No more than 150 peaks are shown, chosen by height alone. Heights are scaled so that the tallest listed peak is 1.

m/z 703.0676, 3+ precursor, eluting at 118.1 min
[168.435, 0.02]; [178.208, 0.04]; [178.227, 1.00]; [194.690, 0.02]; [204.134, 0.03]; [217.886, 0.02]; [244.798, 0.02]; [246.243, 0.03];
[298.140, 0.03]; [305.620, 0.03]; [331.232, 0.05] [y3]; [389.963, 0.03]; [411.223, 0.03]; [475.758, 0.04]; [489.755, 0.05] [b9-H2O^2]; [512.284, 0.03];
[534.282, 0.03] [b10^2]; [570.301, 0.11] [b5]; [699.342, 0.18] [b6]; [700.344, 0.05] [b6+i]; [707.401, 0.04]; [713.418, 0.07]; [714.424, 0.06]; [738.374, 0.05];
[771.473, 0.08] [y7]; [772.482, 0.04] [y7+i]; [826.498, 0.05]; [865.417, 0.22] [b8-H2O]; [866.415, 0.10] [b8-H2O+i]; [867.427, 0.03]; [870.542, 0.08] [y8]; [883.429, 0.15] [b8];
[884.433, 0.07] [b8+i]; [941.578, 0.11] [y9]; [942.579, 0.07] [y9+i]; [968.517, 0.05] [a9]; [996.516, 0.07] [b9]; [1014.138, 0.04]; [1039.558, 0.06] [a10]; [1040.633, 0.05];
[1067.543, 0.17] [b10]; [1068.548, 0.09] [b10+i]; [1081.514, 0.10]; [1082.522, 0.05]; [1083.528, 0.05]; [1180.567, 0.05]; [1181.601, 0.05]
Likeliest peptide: RNLADEPSLAVAVNNLVALK (0.90)
Modifications: none | Formula: C92H159N27O29 | Error: +0.6 ppm | Matched intensity: 47% | Backbone bonds with an ion: 9 of 19 | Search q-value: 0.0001 | Order not fixed by the main ion series: R1-D5, P7-S8, N14-V17, A18-K20

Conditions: The sample comes from Arabidopsis thaliana. The sample: strain: Col-0; method: IP-MS, 140 min gradient, Orbitrap. Enzyme: trypsin. Fragmentation method: HCD.